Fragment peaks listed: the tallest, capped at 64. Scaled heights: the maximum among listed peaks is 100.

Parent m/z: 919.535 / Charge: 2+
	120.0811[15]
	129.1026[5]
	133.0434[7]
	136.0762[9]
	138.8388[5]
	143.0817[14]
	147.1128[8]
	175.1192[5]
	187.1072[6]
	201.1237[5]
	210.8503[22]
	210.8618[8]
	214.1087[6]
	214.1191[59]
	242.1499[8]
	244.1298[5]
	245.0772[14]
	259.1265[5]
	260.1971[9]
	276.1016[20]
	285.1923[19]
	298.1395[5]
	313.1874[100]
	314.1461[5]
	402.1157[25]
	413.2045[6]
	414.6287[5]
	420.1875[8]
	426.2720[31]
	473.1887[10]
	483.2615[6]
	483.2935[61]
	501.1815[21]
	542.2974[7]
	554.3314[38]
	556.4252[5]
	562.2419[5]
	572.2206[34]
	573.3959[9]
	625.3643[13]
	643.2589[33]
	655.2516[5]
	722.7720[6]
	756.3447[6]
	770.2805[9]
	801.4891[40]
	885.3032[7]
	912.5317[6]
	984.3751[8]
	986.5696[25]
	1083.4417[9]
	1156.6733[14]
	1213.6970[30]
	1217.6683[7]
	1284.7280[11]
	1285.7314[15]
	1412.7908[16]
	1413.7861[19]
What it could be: {"[+43.0058]-VAVLGAAGGIGQPMSLLLK": 0.90}
PTMs: carbamylation on the N-terminus | Elemental formula: C82H144N22O23S | Source protein: Malate dehydrogenase (LOC116287870, A0A6P8H4G2) | Position in protein: 32-50
Annotated peaks:
- 129.1026: y1-18
- 143.0817: b1
- 147.1128: y1
- 201.1237: SL internal
- 214.1191: b2
- 242.1499: LGA internal
- 260.1971: y2
- 285.1923: a3
- 313.1874: b3
- 426.2720: b4
- 483.2935: b5
- 542.2974: PMSLL internal
- 554.3314: b6
- 573.3959: y5
- 625.3643: b7
- 801.4891: y7
- 912.5317: y8-17
- 986.5696: y9
- 1156.6733: y11
- 1213.6970: y12
- 1284.7280: y13
- 1285.7314: y13 M+1
- 1412.7908: y15
- 1413.7861: y15 M+1

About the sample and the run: Species: Actinia fragacea. Digestion of the proteins employed trypsin. Run on Q Exactive HF, fragmented with HCD.